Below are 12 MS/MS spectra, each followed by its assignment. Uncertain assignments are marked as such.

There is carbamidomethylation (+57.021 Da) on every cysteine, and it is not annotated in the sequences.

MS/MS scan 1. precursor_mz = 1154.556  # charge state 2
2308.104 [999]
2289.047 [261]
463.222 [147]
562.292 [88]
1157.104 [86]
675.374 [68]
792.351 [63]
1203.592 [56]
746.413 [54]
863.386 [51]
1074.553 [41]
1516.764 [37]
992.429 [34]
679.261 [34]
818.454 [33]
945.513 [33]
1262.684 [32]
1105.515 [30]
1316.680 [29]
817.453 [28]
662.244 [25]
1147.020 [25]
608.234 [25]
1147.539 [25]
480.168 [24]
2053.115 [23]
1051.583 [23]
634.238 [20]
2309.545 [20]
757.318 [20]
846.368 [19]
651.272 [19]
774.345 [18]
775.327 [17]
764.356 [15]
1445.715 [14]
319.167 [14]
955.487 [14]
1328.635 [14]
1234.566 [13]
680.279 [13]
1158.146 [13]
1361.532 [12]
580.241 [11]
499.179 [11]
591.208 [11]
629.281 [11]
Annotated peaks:
mz,ion
319.17,y3+
463.22,y5+
562.29,y6+
675.37,y7+
746.41,y8+
817.45,y9+
945.51,y10+
1074.55,y11+
1203.59,y12+
1316.68,y13+
1445.72,y14+
1516.76,y15+
480.17,b4+
608.23,b6+
679.26,b7+
792.35,b8+
863.39,b9+
992.43,b10+
1105.52,b11+
1234.57,b12+
591.21,b6-NH3+
662.24,b7-NH3+
774.35,b8-H2O+
775.33,b8-NH3+
846.37,b9-NH3+
651.27,a7+
764.36,a8+
2308.10,parent+
Top candidate: YSNN[+0.9840]GAALAELEEQAALVGSGSR - very likely, 85%; YSN[+0.9840]NGAALAELEEQAALVGSGSR - long shot, 15%
Matched intensity: 75%; Protein: A-kinase anchor protein 4 (Akap4, Q60662); Position in protein: 713-735; Measured neutral mass: 2307.097 Da

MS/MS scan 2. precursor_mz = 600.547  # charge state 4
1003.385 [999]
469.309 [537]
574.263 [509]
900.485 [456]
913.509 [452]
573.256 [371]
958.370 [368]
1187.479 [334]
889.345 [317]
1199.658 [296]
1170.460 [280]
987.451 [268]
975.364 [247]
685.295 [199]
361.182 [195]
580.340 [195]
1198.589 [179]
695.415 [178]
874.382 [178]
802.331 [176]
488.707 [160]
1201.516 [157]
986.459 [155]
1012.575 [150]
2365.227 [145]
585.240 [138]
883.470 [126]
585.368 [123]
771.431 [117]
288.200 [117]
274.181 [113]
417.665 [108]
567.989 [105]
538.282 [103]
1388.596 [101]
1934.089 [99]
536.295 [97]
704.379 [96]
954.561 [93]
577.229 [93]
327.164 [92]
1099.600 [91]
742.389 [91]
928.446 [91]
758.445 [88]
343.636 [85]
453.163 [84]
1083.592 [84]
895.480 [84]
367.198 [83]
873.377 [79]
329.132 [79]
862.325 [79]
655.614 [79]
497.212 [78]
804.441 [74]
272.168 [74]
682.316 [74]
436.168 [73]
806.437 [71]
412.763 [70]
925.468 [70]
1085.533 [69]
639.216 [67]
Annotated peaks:
mz,ion
469.31,y4+
913.51,y8+
1012.58,y9+
1099.60,y10+
889.35,b8+
1003.39,b9+
1187.48,b11+
580.34,y5-NH3+
895.48,y8-H2O+
436.17,b8-H2O++
1170.46,b11-NH3+
585.24,b11-H2O++
685.30,b13-H2O++
Top candidate: M[+15.9949]ET[-18.0106]THSFGNPSISVSTQQPPKK - long shot, 15%; M[+15.9949]ETT[-18.0106]HSFGNPSISVSTQQPPKK - long shot, 15%; M[+15.9949]ETTHS[-18.0106]FGNPSISVSTQQPPKK - long shot, 5%
Measured neutral mass: 2398.159 Da

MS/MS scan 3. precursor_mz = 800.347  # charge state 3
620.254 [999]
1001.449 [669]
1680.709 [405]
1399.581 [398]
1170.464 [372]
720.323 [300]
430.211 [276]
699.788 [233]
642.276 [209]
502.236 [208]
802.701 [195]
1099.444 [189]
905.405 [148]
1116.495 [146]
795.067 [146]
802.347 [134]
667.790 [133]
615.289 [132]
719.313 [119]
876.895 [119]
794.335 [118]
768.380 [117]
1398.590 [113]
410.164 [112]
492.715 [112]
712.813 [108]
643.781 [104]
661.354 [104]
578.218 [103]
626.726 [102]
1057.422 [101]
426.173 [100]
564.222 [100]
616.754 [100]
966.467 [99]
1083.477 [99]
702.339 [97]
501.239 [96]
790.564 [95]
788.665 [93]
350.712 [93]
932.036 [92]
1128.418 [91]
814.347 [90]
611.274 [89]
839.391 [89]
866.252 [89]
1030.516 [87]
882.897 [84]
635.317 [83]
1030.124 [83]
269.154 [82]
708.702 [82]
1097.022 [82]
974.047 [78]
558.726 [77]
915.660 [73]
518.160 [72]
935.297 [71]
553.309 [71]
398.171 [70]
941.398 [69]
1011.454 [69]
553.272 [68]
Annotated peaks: no assignments
Top candidate: unknown
Measured neutral mass: 2398.019 Da

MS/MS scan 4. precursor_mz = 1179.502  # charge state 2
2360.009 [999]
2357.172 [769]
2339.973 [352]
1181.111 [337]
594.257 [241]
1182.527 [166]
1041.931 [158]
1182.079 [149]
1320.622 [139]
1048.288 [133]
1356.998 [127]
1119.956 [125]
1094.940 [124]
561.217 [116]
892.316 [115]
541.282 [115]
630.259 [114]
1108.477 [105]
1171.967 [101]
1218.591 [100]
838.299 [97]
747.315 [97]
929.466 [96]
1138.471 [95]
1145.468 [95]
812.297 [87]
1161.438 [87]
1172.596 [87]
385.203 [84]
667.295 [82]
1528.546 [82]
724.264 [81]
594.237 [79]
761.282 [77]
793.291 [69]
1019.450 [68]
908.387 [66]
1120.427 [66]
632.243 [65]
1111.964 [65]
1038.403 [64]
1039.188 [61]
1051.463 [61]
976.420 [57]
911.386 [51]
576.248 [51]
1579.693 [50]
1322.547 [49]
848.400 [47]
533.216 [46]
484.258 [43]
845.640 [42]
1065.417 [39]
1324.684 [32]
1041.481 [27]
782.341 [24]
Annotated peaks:
mz,ion
594.26,y5+
908.39,y7+
1320.62,y11+
561.22,b4+
724.26,b5+
1038.40,b8+
1322.55,b11+
1119.96,b18++
576.25,y5-H2O+
892.32,b7-H2O+
1120.43,b9-NH3+
533.22,a4+
Top candidate: MEWNYDAQVNAQQWADKCT - very likely, 90%
Matched intensity: 17%; Protein: Cysteine-rich secretory protein 1 (Crisp1, Q03401); Position in protein: 63-81; Measured neutral mass: 2356.989 Da

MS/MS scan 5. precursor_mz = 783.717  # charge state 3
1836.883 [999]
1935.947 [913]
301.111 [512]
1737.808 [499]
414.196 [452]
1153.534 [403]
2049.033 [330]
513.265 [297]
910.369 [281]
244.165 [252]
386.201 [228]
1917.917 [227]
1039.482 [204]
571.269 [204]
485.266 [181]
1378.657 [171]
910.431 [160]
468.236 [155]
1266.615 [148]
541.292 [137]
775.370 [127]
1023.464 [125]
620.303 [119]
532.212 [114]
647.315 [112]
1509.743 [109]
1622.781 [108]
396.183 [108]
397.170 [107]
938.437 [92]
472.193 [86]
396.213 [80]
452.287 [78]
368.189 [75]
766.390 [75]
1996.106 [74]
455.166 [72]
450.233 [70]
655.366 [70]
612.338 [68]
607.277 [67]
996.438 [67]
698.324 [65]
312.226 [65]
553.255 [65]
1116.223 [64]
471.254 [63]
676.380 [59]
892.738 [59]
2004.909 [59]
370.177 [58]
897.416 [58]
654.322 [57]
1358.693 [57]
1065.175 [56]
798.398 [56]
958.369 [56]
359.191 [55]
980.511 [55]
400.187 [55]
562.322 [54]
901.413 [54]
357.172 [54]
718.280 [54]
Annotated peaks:
mz,ion
244.17,y2+
359.19,y3+
647.32,y5+
775.37,y6+
938.44,y7+
1039.48,y8+
1153.53,y9+
1266.62,y10+
698.32,y11++
1622.78,y13+
1737.81,y14+
1836.88,y15+
1935.95,y16+
2049.03,y17+
301.11,b3+
414.20,b4+
513.27,b5+
612.34,b6+
910.43,y15-NH3++
1917.92,y16-H2O+
396.18,b4-H2O+
397.17,b4-NH3+
386.20,a4+
312.23,int LVV
Top candidate: N[+0.9840]GQLVVDNLEINTYQCKDPK - very likely, 85%; NGQ[+0.9840]LVVDNLEINTYQCKDPK - long shot, 10%
Matched intensity: 65%; Protein: Glyceraldehyde-3-phosphate dehydrogenase, testis-specific (Gapdhs, Q64467); Position in protein: 167-186; Measured neutral mass: 2348.129 Da

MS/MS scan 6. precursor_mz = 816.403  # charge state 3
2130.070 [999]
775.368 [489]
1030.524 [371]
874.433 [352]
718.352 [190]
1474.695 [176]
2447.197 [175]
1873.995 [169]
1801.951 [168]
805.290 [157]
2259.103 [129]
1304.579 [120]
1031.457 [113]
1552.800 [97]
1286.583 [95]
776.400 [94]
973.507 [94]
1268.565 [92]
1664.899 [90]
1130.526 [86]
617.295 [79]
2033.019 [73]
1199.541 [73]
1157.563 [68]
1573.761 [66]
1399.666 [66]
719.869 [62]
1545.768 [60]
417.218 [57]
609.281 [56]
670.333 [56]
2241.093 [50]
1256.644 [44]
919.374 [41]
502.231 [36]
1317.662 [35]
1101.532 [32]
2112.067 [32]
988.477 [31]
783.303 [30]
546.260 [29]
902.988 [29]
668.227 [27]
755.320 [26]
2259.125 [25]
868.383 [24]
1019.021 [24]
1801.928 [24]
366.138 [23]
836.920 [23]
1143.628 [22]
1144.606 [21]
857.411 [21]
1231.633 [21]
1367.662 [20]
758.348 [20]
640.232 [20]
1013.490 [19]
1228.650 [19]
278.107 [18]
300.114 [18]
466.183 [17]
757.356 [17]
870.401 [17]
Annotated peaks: no assignments
Top candidate: not identified
Measured neutral mass: 2446.187 Da

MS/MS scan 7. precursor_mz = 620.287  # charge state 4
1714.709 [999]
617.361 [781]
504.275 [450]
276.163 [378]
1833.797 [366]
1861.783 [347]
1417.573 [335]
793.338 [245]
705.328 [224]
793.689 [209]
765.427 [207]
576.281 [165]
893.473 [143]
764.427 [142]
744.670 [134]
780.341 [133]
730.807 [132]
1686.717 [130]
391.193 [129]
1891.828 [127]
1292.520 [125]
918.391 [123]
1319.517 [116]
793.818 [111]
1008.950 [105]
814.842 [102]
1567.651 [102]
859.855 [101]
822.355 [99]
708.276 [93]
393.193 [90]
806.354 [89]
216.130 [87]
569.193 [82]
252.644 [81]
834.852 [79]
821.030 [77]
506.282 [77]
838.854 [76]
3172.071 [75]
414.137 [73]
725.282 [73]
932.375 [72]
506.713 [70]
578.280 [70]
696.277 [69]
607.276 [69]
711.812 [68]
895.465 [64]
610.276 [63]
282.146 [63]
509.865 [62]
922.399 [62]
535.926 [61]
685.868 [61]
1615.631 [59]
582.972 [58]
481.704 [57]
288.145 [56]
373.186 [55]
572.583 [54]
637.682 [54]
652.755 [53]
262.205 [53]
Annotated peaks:
mz,ion
276.16,y2+
391.19,y3+
504.28,y4+
252.64,y4++
617.36,y5+
764.43,y6+
893.47,y7+
793.69,y21+++
1417.57,b13+
793.34,b15++
1714.71,b16+
1861.78,b17+
373.19,y3-H2O+
1567.65,b15-H2O+
922.40,b17-H2O++
1686.72,a16+
Top candidate: VSGQGLHEGHTFEPAEFIIDTR + a calcium ion in place of two protons (+37.947 Da) (site open) - toss-up, 40%
Measured neutral mass: 2477.119 Da

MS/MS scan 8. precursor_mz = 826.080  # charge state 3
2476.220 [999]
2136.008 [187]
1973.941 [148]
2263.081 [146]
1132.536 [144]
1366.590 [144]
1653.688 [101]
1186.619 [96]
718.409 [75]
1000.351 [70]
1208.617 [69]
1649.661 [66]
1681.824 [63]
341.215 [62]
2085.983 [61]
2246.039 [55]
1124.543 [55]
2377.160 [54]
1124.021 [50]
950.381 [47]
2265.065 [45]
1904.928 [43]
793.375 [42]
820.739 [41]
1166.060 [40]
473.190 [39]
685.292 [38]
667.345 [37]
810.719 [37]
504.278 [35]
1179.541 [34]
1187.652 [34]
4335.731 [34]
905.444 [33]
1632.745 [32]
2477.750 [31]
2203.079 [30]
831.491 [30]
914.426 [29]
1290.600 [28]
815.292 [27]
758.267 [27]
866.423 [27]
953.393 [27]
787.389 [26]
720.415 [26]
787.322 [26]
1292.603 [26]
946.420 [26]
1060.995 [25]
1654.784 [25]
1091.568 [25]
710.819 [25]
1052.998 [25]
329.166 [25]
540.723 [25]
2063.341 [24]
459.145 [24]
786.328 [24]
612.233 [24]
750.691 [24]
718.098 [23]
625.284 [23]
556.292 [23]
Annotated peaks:
mz,ion
718.41,y7+
831.49,y8+
1186.62,y11+
1681.82,y15+
905.44,y16++
2136.01,y18+
1132.54,y19++
2377.16,y20+
341.22,b3+
504.28,b4+
667.35,b5+
1290.60,b10+
2246.04,y19-H2O+
1124.02,y19-NH3++
2476.22,parent+
Top candidate: VLQYYQESEKPEELGSVTVQK with a sodium ion in place of a proton (+21.982 Da); the site is not settled - toss-up, 40%
Measured neutral mass: 2475.218 Da

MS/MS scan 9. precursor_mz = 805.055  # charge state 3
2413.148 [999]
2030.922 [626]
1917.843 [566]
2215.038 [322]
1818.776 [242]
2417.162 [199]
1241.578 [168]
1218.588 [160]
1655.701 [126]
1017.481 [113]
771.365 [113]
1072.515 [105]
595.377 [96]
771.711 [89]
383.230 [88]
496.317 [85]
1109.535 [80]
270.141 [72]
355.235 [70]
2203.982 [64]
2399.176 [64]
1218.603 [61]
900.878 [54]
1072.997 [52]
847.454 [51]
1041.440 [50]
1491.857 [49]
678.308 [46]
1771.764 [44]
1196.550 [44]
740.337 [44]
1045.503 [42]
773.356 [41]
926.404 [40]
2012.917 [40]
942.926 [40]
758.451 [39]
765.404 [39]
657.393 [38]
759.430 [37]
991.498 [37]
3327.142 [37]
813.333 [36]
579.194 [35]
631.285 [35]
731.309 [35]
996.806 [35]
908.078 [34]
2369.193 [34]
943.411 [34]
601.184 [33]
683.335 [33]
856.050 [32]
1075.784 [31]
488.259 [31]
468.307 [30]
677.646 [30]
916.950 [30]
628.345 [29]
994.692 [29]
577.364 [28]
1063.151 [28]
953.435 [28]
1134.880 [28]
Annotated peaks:
mz,ion
759.43,y6+
1218.59,y11+
678.31,y12++
1655.70,y15+
1818.78,y16+
1917.84,y17+
2030.92,y18+
1072.52,y19++
2215.04,y20+
270.14,b3+
383.23,b4+
496.32,b5+
595.38,b6+
758.45,b7+
900.88,y16-H2O++
2012.92,y18-H2O+
577.36,b6-H2O+
355.24,a4+
2413.15,parent+
Top candidate: TPALIVYGDQDPMGSSSFQHLK, carrying a sodium ion in place of a proton (+21.982 Da) at an undetermined site - toss-up, 40%
Measured neutral mass: 2412.143 Da

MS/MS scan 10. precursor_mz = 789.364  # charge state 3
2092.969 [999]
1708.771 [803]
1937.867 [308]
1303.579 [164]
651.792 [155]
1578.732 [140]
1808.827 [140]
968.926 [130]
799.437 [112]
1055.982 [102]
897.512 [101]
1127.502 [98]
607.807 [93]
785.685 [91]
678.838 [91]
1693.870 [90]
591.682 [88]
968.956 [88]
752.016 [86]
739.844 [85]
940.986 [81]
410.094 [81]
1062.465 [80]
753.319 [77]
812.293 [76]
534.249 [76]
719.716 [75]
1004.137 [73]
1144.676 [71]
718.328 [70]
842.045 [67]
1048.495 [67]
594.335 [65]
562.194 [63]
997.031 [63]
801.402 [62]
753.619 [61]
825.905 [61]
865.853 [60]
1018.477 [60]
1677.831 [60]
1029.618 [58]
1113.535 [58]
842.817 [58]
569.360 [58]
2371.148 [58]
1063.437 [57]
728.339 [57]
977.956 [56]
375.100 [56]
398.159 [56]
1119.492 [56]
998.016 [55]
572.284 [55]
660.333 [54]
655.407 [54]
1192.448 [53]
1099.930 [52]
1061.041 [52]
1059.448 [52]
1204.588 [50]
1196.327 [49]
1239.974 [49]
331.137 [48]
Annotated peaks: no assignments
Top candidate: unidentified
Measured neutral mass: 2365.070 Da

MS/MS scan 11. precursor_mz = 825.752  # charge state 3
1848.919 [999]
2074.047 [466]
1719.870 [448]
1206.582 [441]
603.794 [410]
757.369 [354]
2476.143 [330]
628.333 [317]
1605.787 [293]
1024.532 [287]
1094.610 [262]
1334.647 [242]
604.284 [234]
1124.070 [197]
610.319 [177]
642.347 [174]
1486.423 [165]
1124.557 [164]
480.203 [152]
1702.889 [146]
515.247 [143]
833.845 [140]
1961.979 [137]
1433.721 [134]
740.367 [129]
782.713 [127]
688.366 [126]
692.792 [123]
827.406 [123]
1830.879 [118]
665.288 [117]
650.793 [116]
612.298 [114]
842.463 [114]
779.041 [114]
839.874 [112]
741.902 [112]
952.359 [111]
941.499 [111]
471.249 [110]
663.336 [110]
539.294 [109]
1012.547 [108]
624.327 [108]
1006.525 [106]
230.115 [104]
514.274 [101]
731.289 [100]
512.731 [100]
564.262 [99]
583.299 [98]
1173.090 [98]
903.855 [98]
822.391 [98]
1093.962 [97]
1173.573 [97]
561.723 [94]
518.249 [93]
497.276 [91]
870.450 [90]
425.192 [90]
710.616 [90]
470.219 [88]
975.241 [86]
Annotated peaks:
mz,ion
663.34,y5+
1206.58,y10+
603.79,y10++
1334.65,y11+
1433.72,y12+
1605.79,y14+
1124.07,y20++
515.25,b5+
628.33,b6+
757.37,b7+
870.45,b8+
941.50,b9+
518.25,y8-NH3++
1830.88,y16-NH3+
1173.09,y21-NH3++
610.32,b6-H2O+
1024.53,b10-H2O+
842.46,a8+
Top candidate: LN[+0.9840]ATNIELATVQPGQNFHMFTK - toss-up, 60%; LNATN[+0.9840]IELATVQPGQNFHMFTK - long shot, 25%
Protein: Proteasome subunit alpha type-5 (Psma5, Q9Z2U1); Position in protein: 210-231; Measured neutral mass: 2474.234 Da

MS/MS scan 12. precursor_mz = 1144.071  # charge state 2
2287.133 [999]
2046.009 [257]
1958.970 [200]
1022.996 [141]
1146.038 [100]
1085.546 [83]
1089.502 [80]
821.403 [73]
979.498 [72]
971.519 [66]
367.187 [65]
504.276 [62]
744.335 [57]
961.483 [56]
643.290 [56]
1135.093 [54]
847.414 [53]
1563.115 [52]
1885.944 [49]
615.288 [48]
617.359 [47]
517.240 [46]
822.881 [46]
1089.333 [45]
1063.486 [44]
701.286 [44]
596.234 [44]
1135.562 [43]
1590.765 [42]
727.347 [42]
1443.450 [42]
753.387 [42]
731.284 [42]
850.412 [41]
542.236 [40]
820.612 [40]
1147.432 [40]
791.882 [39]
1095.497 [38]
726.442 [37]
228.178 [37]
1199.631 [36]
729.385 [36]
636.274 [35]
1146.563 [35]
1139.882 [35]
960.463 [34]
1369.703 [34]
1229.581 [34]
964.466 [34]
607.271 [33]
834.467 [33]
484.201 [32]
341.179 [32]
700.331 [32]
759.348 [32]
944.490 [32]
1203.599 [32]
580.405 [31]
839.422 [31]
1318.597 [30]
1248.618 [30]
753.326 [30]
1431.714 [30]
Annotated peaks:
mz,ion
504.28,y4+
617.36,y5+
847.41,y7+
1089.50,y9+
979.50,y17++
1023.00,y18++
542.24,b5+
643.29,b6+
744.34,b7+
1085.55,b10+
839.42,b8-H2O+
1135.56,parent-NH3++
2287.13,parent+
Top candidate: EISPDTTLLDLQNN[+0.9840]DISELR - likely, 80%; EISPDTTLLDLQ[+0.9840]NNDISELR - long shot, 10%
Protein: Biglycan (Bgn, P28653); Position in protein: 88-107; Measured neutral mass: 2286.127 Da

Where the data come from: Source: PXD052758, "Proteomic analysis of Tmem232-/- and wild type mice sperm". organism=Mus musculus. Digestion was done with trypsin. Measurements were performed with timsTOF Pro as the instrument. Fragments with a clear isotope pattern were recalculated as singly charged ions.